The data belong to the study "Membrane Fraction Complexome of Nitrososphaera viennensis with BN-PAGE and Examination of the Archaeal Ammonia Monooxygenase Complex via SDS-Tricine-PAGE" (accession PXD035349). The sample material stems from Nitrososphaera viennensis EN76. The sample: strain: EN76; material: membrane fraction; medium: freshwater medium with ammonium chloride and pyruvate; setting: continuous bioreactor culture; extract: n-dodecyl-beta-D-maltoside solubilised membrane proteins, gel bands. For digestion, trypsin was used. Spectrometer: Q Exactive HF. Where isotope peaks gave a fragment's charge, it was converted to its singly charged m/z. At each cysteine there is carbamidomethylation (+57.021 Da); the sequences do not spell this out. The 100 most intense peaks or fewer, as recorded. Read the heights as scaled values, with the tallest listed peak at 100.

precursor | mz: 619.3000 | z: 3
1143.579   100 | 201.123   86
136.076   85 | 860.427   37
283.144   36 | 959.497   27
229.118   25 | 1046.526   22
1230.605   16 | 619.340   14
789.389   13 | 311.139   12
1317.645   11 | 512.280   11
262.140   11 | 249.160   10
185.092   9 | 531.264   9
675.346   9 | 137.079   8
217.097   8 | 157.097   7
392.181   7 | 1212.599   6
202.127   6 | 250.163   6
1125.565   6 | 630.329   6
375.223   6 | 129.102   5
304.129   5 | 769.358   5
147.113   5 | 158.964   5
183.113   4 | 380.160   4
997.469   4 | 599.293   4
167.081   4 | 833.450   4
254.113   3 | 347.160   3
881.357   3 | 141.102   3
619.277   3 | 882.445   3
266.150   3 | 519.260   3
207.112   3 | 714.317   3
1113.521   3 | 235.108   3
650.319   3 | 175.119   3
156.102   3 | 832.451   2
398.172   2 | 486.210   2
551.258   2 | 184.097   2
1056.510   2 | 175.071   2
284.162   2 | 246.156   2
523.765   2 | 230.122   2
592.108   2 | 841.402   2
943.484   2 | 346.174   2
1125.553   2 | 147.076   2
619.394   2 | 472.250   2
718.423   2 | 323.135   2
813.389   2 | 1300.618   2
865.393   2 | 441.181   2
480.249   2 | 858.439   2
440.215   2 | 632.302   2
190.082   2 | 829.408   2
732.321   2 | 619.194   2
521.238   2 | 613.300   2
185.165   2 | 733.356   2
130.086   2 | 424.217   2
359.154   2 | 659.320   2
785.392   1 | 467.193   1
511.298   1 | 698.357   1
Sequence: DLYFSSPSVANYHIDK
Assignment confidence: firm
Modifications: none | Precursor error: -0.4 ppm | Share of listed intensity explained: 79% | Bond coverage: 14 of 15 | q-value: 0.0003 | Protein match: Regulatory protein, ArsR (NVIE_004970, A0A060HN93) | Observed mass: 1854.878 Da | Order taken from the database: D1-L2
Identified fragments: y10 (1143.579), a2 (201.123), Imm-Y (136.076), y7 (860.427), int(YF-CO) (283.144), y8 (959.497), b2 (229.118), y9 (1046.526), y11 (1230.605), y6 (789.389), int(YF) (311.139), y12 (1317.645), y4 (512.280), y2 (262.140), int(SP) (185.092), y5 (675.346), Imm-Y+i (137.079), int(FS-H2O) (217.097), int(SP-CO) (157.097), b3 (392.181), y11-H2O (1212.599), a2+i (202.127), y10-H2O (1125.565), y3 (375.223), y1-H2O (129.102), y1 (147.113), int(YFS-H2O) (380.160), int(SP-H2O) (167.081), int(PSV-H2O) (266.150), int(FS-CO) (207.112), int(FS) (235.108), y12-H2O^2 (650.319), int(YFS) (398.172), int(ANYH) (486.210), int(SS) (175.071), int(PSV) (284.162), y9^2 (523.765), b2+i (230.122), int(SS-CO) (147.076), y12-NH3 (1300.618), y8^2 (480.249), int(PSVANY) (632.302), b4-H2O (521.238), parent-H2O^3 (613.300), y1-NH3 (130.086), int(SSPS) (359.154), y12^2 (659.320)